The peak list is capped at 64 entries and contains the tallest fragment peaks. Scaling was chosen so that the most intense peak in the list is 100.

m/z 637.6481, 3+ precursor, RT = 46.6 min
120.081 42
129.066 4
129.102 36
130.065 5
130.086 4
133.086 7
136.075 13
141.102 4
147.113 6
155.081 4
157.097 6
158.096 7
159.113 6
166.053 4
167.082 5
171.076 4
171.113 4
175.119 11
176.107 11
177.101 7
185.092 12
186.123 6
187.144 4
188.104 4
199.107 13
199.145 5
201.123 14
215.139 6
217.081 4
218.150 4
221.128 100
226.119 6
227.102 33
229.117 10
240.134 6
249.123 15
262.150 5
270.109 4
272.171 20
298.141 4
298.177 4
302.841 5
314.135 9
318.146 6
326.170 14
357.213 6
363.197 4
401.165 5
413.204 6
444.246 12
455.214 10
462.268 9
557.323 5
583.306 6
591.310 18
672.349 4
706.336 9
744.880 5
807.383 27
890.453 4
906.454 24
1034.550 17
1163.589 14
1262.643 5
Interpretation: TFSSPEVEKVTDEVTSR
Conf.: 0.99
Molecular formula: C81H131N21O32
Bond coverage: 13 of 16
Order not fixed by the main ion series: T1-F2, P5-E6
Fragment matches:
y1	175.119
y2	262.150
y3	363.197
y4	462.268
y5	591.310
y6	706.336
y7	807.383
y8	906.454
y9	1034.550
y10	1163.589
y11	1262.643
y13^2	744.880
b2	249.123
b3-18	318.146
a2	221.128
int SP-28	157.097
int SP-18	167.082
int SP	185.092
int PE-28	199.107
int VT	201.123
int TD	217.081
int PE	227.102
int EV	229.117
int SPE	314.135
int PEV	326.170
int VEK	357.213
int SSPE	401.165
int SPEV	413.204
int KVTD	444.246
int PEVE	455.214
int PEVEK	583.306
Imm-F	120.081

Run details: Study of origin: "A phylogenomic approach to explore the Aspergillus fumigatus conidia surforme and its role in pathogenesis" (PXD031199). The sample: material: conidial surface peptides (trypsin shaving); medium: potato dextrose agar. The digestion used trypsin. Which instrument? Q Exactive HF.